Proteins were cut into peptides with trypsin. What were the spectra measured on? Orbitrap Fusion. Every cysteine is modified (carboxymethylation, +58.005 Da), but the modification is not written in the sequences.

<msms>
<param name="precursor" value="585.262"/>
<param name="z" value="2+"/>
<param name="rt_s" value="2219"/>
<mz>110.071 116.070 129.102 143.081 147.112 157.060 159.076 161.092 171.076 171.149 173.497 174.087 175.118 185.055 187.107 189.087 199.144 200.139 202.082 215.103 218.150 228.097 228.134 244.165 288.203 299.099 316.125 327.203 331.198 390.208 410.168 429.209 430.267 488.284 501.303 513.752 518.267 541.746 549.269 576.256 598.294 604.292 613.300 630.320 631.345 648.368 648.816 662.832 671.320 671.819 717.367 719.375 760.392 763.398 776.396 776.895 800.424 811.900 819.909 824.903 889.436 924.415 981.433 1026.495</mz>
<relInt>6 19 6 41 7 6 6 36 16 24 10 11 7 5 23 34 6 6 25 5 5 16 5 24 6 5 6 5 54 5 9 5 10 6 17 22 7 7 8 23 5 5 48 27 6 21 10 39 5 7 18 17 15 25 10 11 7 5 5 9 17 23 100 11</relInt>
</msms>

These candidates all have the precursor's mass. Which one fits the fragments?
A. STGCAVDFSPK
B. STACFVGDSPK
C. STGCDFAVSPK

C - STGCDFAVSPK. Matches (b and y ions) = 8 for A, 6 for B and 11 for C.

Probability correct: 99%
Peak annotations: 981.433 y9, 331.198 y3, 161.092 a2, 189.087 b2, 763.398 y7, 244.165 y2, 576.256 parent-18^2, 924.415 y8, 187.107 internal VS, 648.368 y6, 501.303 y5, 228.097 b3-18, 171.076 b2-18, 430.267 y4, 147.112 y1, 541.746 y10^2, 129.102 y1-18, 631.345 y6-17, 159.076 internal TG